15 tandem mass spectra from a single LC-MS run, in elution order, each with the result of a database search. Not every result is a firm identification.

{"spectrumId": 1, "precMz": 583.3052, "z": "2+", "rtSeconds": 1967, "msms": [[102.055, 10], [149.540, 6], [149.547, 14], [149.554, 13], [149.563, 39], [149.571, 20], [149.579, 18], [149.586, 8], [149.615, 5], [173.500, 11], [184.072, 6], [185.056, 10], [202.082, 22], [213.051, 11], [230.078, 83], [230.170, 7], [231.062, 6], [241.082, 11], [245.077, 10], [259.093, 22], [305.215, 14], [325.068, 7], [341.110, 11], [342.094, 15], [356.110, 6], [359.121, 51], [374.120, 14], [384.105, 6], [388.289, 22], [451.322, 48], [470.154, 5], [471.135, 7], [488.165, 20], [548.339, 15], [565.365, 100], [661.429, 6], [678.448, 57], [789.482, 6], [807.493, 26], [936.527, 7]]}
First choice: NDEELNK[TMTpro] (near certain)
Modifications: a TMTpro tag on K7
Theoretical neutral mass: 1164.5947 Da
Peak assignments:
  102.055 immonium E
  202.082 a2
  213.051 b2-NH3
  230.078 b2
  241.082 internal EE-H2O
  245.077 internal DE
  259.093 internal EE
  305.215 tag ion
  341.110 b3-H2O
  342.094 b3-NH3
  356.110 internal DEE-H2O
  359.121 b3
  374.120 internal DEE
  451.322 y1
  470.154 b4-H2O
  471.135 b4-NH3
  488.165 b4
  548.339 y2-NH3
  565.365 y2
  661.429 y3-NH3
  678.448 y3
  789.482 y4-H2O
  807.493 y4
  936.527 y5

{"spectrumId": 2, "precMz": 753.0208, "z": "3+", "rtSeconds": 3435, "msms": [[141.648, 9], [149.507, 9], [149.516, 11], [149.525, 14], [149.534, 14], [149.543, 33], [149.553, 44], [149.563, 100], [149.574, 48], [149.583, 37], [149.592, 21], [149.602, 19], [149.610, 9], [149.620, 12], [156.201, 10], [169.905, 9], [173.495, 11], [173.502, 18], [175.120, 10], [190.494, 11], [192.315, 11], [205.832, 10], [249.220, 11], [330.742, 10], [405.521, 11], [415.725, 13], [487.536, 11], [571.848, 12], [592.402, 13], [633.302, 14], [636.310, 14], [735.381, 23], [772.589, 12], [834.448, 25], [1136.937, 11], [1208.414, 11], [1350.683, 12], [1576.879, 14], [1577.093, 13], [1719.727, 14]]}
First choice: [TMTpro]-GGC[Carbamidomethyl]GVVGGGGSC[Carbamidomethyl]GSVAGAGGTDR with an M+1 precursor (toss-up)
Peak assignments:
  175.120 y1
  633.302 y7
  636.310 b4
  735.381 b5
  834.448 b6

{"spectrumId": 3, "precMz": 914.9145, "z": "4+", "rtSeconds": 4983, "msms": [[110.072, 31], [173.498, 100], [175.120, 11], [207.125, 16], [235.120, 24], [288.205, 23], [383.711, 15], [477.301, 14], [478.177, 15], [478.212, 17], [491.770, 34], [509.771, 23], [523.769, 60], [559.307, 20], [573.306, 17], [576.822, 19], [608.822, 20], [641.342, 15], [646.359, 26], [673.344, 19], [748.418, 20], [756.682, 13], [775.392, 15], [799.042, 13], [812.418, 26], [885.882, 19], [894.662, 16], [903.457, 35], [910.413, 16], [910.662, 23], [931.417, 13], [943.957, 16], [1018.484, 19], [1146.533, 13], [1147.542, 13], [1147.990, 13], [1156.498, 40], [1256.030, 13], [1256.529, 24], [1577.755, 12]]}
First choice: [TMTpro]-TAM[Oxidation]STPHVAEPAENEHDEQDEN[Deamidated]GAEASAELR (very likely)
Modifications: a TMTpro tag on the N-terminus, oxidation on M3 and deamidation on N22
Theoretical neutral mass: 3655.6141 Da
Peak assignments:
  110.072 immonium H
  175.120 y1
  207.125 internal PH-CO
  235.120 internal PH
  288.205 y2
  477.301 b2
  523.769 b7^2+
  573.306 b8^2+
  608.822 b9^2+
  646.359 y6
  673.344 b10^2+
  748.418 b5-CH4SO
  775.392 y7
  799.042 b19^3+
  812.418 b5
  903.457 y9
  910.413 p-H2O^4+
  910.662 p-NH3^4+
  1018.484 y10
  1147.542 y11
  1156.498 y21^2+
  1256.529 y23^2+

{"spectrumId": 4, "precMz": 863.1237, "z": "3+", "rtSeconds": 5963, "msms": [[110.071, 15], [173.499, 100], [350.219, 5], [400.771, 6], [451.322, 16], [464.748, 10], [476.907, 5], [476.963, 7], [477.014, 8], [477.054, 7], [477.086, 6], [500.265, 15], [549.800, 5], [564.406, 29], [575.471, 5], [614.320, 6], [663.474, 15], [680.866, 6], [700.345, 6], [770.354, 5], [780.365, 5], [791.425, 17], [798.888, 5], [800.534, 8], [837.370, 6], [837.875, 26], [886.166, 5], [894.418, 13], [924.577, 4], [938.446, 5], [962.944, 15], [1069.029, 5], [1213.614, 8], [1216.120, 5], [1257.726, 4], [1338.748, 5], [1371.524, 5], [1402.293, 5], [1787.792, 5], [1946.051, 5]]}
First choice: [TMTpro]-Q[Deamidated]QTQHAVEGDC[Carbamidomethyl]DIHVLK[TMTpro] (likely); alternatively [TMTpro]-QQTQ[Deamidated]HAVEGDC[Carbamidomethyl]DIHVLK[TMTpro] (long shot); alternatively [TMTpro]-QQ[Deamidated]TQHAVEGDC[Carbamidomethyl]DIHVLK[TMTpro] (long shot)
These differ only in where the modification sits.
Peak assignments, taking the likeliest candidate:
  110.071 immonium H
  350.219 internal IHV
  400.771 y4^2+
  451.322 y1
  464.748 b5^2+
  500.265 b6^2+
  549.800 b7^2+
  564.406 y2
  614.320 b8^2+
  663.474 y3
  680.866 y9^2+
  700.345 b10^2+
  780.365 b11^2+
  791.425 b4
  800.534 y4
  837.875 b12^2+
  894.418 b13^2+
  962.944 b14^2+
  1069.029 b16^2+

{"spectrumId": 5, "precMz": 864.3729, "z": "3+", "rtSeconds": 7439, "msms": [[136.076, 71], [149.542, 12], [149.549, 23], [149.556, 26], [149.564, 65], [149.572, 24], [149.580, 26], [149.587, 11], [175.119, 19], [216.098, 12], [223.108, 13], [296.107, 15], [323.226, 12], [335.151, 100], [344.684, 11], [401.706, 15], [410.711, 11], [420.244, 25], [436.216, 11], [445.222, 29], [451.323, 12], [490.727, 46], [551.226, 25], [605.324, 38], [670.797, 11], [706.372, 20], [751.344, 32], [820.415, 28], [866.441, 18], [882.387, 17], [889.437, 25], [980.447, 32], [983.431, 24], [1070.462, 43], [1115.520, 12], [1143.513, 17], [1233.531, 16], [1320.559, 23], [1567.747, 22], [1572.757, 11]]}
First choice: [TMTpro]-N[Deamidated]GQTNC[Carbamidomethyl]YQSYSTMSITDC[Carbamidomethyl]R (near certain)
Modifications: a TMTpro tag on the N-terminus, deamidation on N1, carbamidomethylation on C6 and carbamidomethylation on C18
Theoretical neutral mass: 2590.1059 Da
Peak assignments:
  136.076 immonium Y
  175.119 y1
  216.098 internal TN
  335.151 y2
  420.244 b1
  551.226 y4
  605.324 b3
  706.372 b4
  751.344 y6
  820.415 b5
  882.387 y7
  980.447 b6
  983.431 y8
  1070.462 y9
  1115.520 a7
  1143.513 b7
  1233.531 y10
  1320.559 y11

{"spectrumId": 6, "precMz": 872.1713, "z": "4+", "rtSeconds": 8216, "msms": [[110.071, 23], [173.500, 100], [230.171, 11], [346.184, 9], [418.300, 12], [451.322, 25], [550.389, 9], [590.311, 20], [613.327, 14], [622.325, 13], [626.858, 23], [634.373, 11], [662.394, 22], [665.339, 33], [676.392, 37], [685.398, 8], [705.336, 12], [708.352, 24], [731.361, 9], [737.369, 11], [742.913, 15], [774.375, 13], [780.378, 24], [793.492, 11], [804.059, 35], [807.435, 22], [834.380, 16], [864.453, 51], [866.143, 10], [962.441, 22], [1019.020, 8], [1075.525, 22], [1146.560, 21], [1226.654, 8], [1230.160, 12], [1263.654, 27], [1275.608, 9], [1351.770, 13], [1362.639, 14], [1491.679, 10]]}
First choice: [TMTpro]-LTDTSK[TMTpro]DDENHEESEALQEDMLGNR with an M+1 precursor (near certain)
Modifications: a TMTpro tag on the N-terminus and a TMTpro tag on K6
Theoretical neutral mass: 3483.6557 Da
Peak assignments:
  110.071 immonium H
  346.184 y3
  418.300 b1
  590.311 y5
  622.325 b11^3+
  634.373 b3
  665.339 b12^3+
  676.392 b7-H2O^2+
  685.398 b7^2+
  705.336 y6
  708.352 b13^3+
  737.369 b14^3+
  742.913 b8^2+
  780.378 b15^3+
  804.059 b16^3+
  807.435 b9^2+
  834.380 y7
  864.453 b10^2+
  962.441 y8
  1075.525 y9
  1146.560 y10
  1275.608 y11
  1351.770 b7-H2O
  1362.639 y12
  1491.679 y13

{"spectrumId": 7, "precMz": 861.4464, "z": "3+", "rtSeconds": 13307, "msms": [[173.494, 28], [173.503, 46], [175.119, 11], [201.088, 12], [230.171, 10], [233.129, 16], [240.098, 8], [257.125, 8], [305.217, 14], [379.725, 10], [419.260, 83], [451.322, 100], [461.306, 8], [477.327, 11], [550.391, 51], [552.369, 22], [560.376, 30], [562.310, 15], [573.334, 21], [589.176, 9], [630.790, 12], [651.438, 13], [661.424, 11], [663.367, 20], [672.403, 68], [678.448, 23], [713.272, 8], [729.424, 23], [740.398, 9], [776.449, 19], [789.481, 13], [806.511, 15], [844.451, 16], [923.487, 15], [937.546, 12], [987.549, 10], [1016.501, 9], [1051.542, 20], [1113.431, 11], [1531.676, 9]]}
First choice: [TMTpro]-NPGVGN[Deamidated]GDDEAAELMQQVK[TMTpro] with an M+1 precursor (very likely)
Modifications: a TMTpro tag on the N-terminus, deamidation on N6 and a TMTpro tag on K19
Theoretical neutral mass: 2580.2987 Da
Peak assignments:
  201.088 internal EA
  257.125 internal QQ
  305.217 tag ion
  419.260 b1
  451.322 y1
  550.391 y2
  573.334 b3
  661.424 y3-NH3
  672.403 b4
  678.448 y3
  729.424 b5
  789.481 y4-NH3
  806.511 y4
  844.451 b6
  937.546 y5
  1016.501 b8
  1531.676 b13

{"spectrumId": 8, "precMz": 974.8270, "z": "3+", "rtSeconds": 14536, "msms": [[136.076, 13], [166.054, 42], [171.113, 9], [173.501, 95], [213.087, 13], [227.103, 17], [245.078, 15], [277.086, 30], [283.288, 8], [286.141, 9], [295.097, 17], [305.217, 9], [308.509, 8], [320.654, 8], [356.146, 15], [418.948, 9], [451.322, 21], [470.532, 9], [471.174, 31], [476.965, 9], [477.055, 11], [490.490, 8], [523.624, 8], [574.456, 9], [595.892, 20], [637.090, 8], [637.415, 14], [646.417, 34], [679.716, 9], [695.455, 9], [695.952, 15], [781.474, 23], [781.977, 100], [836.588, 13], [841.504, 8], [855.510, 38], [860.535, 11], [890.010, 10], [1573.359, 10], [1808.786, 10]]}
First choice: [TMTpro]-VK[TMTpro]PSAVTVGDFPEEDYGLDEM[Oxidation] (very likely)
Modifications: a TMTpro tag on the N-terminus, a TMTpro tag on K2 and oxidation on M21
Theoretical neutral mass: 2921.4502 Da
Peak assignments:
  136.076 immonium Y
  166.054 y1
  171.113 internal AV
  227.103 internal PE
  245.078 internal ED
  277.086 y2-H2O
  286.141 internal GLD
  295.097 y2
  305.217 tag ion
  356.146 internal PEE
  471.174 internal PEED
  595.892 b6^2+
  637.415 b7-H2O^2+
  646.417 b7^2+
  695.952 b8^2+
  781.977 b10^2+
  836.588 b2
  855.510 b11^2+

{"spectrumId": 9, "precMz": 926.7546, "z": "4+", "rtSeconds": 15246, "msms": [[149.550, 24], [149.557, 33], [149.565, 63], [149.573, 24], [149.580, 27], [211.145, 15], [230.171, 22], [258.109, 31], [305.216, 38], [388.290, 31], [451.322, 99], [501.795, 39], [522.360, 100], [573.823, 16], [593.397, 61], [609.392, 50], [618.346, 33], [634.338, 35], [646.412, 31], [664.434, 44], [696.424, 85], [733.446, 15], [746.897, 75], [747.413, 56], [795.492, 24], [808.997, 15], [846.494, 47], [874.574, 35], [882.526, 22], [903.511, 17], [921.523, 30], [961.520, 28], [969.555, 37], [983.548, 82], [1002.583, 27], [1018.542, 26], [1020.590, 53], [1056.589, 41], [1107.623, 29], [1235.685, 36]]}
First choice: [TMTpro]-AEEIVN[Deamidated]GMIEAAK[TMTpro]PVYTQDC[Carbamidomethyl]PLAAAK[TMTpro] with an M+1 precursor (very likely)
Modifications: a TMTpro tag on the N-terminus, deamidation on N6, a TMTpro tag on K13, carbamidomethylation on C20 and a TMTpro tag on K26
Theoretical neutral mass: 3701.9830 Da
Peak assignments:
  305.216 tag ion
  451.322 y1
  522.360 y2
  593.397 y3
  634.338 b3
  664.434 y4
  846.494 b5
  874.574 y6
  961.520 b6
  983.548 b13^2+
  1018.542 b7

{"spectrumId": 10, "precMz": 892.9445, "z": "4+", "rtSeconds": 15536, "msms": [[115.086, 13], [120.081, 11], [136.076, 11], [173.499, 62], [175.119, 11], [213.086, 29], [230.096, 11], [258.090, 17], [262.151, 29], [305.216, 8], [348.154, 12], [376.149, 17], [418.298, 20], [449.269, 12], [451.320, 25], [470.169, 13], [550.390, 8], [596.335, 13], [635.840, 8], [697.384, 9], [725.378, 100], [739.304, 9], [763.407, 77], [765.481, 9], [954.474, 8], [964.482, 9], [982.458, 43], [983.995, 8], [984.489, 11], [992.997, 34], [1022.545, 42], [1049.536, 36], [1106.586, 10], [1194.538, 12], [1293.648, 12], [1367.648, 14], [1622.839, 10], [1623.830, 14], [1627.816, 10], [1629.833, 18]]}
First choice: [TMTpro]-GSFEPC[Carbamidomethyl]PDYILGQTAEIDK[TMTpro]VTC[Carbamidomethyl]TDSR with an M+1 precursor (near certain)
Modifications: a TMTpro tag on the N-terminus, carbamidomethylation on C6, a TMTpro tag on K19 and carbamidomethylation on C22
Theoretical neutral mass: 3566.7518 Da
Peak assignments:
  120.081 immonium F
  136.076 immonium Y
  175.119 y1
  213.086 internal PD
  230.096 internal PC[Carbamidomethyl]-CO
  258.090 internal PC[Carbamidomethyl]
  262.151 y2
  305.216 tag ion
  376.149 internal PDY
  449.269 b2
  470.169 internal PC[Carbamidomethyl]PD
  596.335 b3
  635.840 y8^2+
  697.384 a4
  725.378 b4
  739.304 y6
  964.482 y14^2+
  982.458 b6
  983.995 y15-H2O^2+
  984.489 y15-NH3^2+
  992.997 y15^2+
  1049.536 y16^2+
  1194.538 b8
  1293.648 y20^2+
  1627.816 y11

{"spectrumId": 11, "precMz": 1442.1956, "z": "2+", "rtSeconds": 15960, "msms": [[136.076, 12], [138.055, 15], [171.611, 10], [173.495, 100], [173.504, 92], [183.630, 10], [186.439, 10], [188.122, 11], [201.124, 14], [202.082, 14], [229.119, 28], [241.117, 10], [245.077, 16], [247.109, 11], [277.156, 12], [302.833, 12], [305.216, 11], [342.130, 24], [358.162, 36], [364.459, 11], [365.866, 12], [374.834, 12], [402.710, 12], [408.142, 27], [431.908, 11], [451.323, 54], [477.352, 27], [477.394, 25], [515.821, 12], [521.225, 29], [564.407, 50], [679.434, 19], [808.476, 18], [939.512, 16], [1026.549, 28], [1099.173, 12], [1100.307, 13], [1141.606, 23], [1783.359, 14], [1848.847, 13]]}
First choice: LDEYLNSPLPDEIDENSMEDIK[TMTpro] (very likely)
Modifications: a TMTpro tag on K22
Theoretical neutral mass: 2882.3704 Da
Peak assignments:
  136.076 immonium Y
  201.124 a2
  229.119 b2
  305.216 tag ion
  342.130 internal PDE
  358.162 b3
  408.142 internal DEY
  451.323 y1
  521.225 b4
  564.407 y2
  679.434 y3
  808.476 y4
  939.512 y5
  1026.549 y6

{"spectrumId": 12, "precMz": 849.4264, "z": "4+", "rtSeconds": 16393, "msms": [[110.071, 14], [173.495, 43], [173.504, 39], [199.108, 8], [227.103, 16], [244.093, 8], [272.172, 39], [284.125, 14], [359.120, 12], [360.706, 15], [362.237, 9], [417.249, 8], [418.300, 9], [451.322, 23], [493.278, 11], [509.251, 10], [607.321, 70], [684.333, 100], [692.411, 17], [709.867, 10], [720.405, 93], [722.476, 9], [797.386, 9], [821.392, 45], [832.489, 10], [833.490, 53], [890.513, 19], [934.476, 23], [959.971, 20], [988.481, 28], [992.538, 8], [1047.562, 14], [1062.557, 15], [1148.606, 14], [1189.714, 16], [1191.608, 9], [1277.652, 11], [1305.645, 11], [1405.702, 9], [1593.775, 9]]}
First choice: [TMTpro]-GMNLLGGDENLGPEVGMQETLLHPGEEPR with an M+1 precursor (near certain)
Modifications: a TMTpro tag on the N-terminus
Theoretical neutral mass: 3392.6665 Da
Peak assignments:
  110.071 immonium H
  199.108 internal PE-CO
  227.103 internal PE
  244.093 internal EN
  272.172 y2
  284.125 internal GPE
  359.120 internal DEN
  362.237 b1
  493.278 b2
  607.321 b3
  684.333 y6
  692.411 a4
  720.405 b4
  797.386 y14^2+
  821.392 y7
  833.490 b5
  890.513 b6
  934.476 y8
  959.971 y17^2+
  988.481 y18^2+
  1047.562 y9
  1062.557 b8
  1148.606 y10
  1191.608 b9
  1277.652 y11
  1305.645 b10
  1405.702 y12
  1593.775 y14

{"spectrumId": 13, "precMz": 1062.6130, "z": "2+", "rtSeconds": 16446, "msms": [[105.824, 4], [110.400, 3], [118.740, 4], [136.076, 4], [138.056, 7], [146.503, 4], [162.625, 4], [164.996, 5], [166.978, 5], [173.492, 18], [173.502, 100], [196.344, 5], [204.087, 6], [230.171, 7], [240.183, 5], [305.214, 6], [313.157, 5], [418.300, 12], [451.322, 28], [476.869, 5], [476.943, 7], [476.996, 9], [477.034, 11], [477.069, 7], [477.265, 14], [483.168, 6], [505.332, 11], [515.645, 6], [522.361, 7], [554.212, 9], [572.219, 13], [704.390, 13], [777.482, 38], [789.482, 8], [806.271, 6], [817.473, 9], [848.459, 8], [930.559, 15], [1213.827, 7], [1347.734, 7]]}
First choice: [TMTpro]-GDINLLMLGDPGTAK[TMTpro] with an M+1 precursor (near certain)
Modifications: a TMTpro tag on the N-terminus and a TMTpro tag on K15
Theoretical neutral mass: 2122.1953 Da
Peak assignments:
  305.214 tag ion
  451.322 y1
  477.265 b2
  505.332 y2-NH3
  522.361 y2
  704.390 b4
  777.482 y5
  789.482 a5
  817.473 b5
  930.559 b6

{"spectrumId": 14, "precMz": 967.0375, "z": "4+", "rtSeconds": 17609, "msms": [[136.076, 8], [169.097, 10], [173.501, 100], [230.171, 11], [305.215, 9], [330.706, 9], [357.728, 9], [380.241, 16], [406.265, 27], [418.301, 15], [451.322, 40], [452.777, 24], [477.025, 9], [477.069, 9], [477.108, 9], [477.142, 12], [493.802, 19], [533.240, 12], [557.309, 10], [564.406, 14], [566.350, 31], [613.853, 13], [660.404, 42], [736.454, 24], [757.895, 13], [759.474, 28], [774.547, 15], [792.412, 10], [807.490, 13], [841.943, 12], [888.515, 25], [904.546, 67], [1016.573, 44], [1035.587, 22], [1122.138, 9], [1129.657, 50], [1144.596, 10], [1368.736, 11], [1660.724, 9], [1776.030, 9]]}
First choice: [TMTpro]-LQNVEQLPPDEIK[TMTpro]ELC[Carbamidomethyl]QSVMPAGIDK[TMTpro] with an M+1 precursor (very likely)
Modifications: a TMTpro tag on the N-terminus, a TMTpro tag on K13, carbamidomethylation on C16 and a TMTpro tag on K26
Theoretical neutral mass: 3863.0994 Da
Peak assignments:
  169.097 internal PA
  305.215 tag ion
  418.301 b1
  451.322 y1
  452.777 y6^2+
  566.350 y2
  660.404 b3
  736.454 y4
  759.474 b4
  807.490 y5
  888.515 b5
  904.546 y6
  1016.573 b6
  1035.587 y7
  1129.657 b7

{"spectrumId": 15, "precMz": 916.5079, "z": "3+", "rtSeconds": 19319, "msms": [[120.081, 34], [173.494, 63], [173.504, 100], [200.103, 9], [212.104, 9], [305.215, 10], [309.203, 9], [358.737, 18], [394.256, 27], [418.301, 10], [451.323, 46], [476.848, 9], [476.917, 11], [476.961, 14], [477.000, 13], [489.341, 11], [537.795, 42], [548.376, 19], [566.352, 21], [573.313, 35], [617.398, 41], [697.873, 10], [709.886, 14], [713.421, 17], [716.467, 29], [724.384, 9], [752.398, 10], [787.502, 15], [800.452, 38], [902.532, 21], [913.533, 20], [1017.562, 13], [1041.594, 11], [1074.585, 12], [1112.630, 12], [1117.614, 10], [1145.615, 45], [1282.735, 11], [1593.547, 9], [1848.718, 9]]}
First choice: [TMTpro]-LAQVADDGAFTAGLAQLSFDK[TMTpro] with an M+1 precursor (near certain)
Modifications: a TMTpro tag on the N-terminus and a TMTpro tag on K21
Theoretical neutral mass: 2745.4834 Da
Peak assignments:
  120.081 immonium F
  200.103 internal AQ
  305.215 tag ion
  418.301 b1
  451.323 y1
  489.341 b2
  566.352 y2
  617.398 b3
  713.421 y3
  716.467 b4
  787.502 b5
  800.452 y4
  902.532 b6
  913.533 y5
  1017.562 b7
  1041.594 y6
  1074.585 b8
  1112.630 y7
  1145.615 b9
  1282.735 y9

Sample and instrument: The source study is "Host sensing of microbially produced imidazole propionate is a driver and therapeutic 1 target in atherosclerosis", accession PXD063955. The sample material stems from Mus musculus. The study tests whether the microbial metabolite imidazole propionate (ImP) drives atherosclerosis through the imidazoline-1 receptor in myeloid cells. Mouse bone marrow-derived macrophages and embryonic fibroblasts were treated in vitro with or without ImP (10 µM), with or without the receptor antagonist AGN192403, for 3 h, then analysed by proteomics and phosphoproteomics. The proteins had been digested by trypsin. Measured on Orbitrap Fusion (HCD).